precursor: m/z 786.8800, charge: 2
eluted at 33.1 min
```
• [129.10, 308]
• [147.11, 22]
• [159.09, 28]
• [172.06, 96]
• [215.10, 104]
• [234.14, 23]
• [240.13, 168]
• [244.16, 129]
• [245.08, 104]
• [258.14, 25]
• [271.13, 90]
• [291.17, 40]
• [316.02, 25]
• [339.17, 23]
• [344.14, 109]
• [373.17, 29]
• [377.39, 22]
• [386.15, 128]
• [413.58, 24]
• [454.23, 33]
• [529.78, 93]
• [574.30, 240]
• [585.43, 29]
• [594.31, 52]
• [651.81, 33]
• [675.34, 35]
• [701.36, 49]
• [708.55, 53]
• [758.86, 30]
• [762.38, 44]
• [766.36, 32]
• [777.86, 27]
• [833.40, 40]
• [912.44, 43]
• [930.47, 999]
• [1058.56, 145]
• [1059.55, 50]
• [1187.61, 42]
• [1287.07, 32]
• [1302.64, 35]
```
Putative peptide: [Acetyl]-EVDEKPASTPWGSK, probability 99%
Calculated mass: 1571.7468 Da; Error: -0.8 ppm; Source protein: Actin-related protein 2/3 complex subunit 1A (ARPC1A, Q92747); Position in protein: 175-188; Taxon: Homo sapiens; Neutral mass: 1571.745 Da; Order not shown by the fragments: P10-W11
Peak annotations: 129.10 is y(1)-H2O; 147.11 is y(1); 159.09 is imm. W; 172.06 is b(1); 215.10 is int VD; 234.14 is y(2); 240.13 is int EK-H2O; 245.08 is int DE; 258.14 is int EK; 271.13 is b(2); 291.17 is y(3); 344.14 is int VDE; 373.17 is int DEK; 386.15 is b(3); 454.23 is int PASTP; 529.78 is y(10)(2+); 574.30 is y(5); 594.31 is y(11)(2+); 651.81 is y(12)(2+); 675.34 is y(6); 701.36 is y(13)(2+); 762.38 is y(7); 833.40 is y(8); 912.44 is y(9)-H2O; 930.47 is y(9); 1058.56 is y(10); 1187.61 is y(11); 1302.64 is y(12)

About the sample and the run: Origin (species): Homo sapiens. The digesting enzyme was trypsin. Note that fragmentation was by HCD.